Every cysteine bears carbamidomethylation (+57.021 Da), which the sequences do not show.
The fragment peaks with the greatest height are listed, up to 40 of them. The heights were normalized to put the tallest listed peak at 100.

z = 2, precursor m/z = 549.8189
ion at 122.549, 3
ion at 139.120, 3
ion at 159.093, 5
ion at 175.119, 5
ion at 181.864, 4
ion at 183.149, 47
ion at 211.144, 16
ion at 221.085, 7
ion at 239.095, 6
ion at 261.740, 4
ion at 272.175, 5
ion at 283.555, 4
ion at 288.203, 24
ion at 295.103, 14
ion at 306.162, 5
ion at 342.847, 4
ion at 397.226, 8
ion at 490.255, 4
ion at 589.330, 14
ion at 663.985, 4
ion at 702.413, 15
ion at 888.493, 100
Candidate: PIWIVSDIR (99%)
Chemical formula: C52H83N13O13; Intensity explained: 78%; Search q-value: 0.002
What each peak is:
  175.119 y1
  288.203 y2
  589.330 y5
  702.413 y6
  888.493 y7
  211.144 b2
  397.226 b3
  183.149 a2
  159.093 immonium W

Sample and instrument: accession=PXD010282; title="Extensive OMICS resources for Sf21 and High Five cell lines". The study covers Spodoptera frugiperda and Trichoplusia ni. Experimental condition: strain: High Five; material: cells; extract: tryptic peptides, high pH reversed-phase prefractionated; method: MaxQuant Andromeda peak list, HCD FTMS. Proteolysis: trypsin. The software merged each recognised isotope cluster into one peak at charge 1.